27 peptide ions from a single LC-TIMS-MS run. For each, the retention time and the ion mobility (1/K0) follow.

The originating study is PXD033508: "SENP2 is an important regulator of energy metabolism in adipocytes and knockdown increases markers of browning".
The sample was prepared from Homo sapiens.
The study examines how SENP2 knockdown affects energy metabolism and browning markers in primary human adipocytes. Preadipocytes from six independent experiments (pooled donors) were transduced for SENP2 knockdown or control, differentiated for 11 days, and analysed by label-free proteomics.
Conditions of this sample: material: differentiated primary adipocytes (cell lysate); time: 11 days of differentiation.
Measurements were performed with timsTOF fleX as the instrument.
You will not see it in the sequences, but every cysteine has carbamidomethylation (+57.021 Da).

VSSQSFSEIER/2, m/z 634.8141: 18.9 min, 1/K0 0.894
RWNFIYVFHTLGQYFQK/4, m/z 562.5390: 79.5 min, 1/K0 0.783
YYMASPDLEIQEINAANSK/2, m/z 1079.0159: 47.5 min, 1/K0 1.181
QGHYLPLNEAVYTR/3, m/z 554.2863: 29.7 min, 1/K0 0.797
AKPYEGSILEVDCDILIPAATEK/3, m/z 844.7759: 57.2 min, 1/K0 0.975
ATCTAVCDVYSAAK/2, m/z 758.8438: 21.0 min, 1/K0 0.989
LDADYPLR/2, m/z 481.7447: 22.0 min, 1/K0 0.790
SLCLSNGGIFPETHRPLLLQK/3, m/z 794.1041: 44.8 min, 1/K0 0.950
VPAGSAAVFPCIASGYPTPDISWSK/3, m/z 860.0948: 63.6 min, 1/K0 0.989
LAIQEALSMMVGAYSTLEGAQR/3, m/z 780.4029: 80.8 min, 1/K0 1.036
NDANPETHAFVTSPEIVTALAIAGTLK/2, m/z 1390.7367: 79.4 min, 1/K0 1.426
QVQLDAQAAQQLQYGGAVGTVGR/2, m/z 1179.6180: 39.2 min, 1/K0 1.281
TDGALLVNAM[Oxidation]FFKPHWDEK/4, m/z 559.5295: 51.3 min, 1/K0 0.858
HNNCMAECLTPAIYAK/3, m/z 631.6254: 29.7 min, 1/K0 0.884
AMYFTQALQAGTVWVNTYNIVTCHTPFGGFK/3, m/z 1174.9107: 80.2 min, 1/K0 1.250
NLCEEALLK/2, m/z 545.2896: 28.4 min, 1/K0 0.855
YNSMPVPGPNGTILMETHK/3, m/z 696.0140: 36.9 min, 1/K0 0.895
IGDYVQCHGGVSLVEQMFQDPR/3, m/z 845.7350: 60.7 min, 1/K0 0.942
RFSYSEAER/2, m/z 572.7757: 6.7 min, 1/K0 0.866
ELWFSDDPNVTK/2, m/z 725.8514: 44.1 min, 1/K0 0.974
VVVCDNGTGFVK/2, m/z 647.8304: 19.4 min, 1/K0 0.898
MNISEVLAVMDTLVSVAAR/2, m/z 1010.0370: 81.8 min, 1/K0 1.176
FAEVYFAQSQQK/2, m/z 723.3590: 30.1 min, 1/K0 0.970
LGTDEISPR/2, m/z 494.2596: 8.6 min, 1/K0 0.799
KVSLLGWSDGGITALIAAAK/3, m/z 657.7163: 78.0 min, 1/K0 0.849
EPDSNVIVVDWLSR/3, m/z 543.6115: 66.1 min, 1/K0 0.822
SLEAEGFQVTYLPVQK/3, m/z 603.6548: 49.3 min, 1/K0 0.869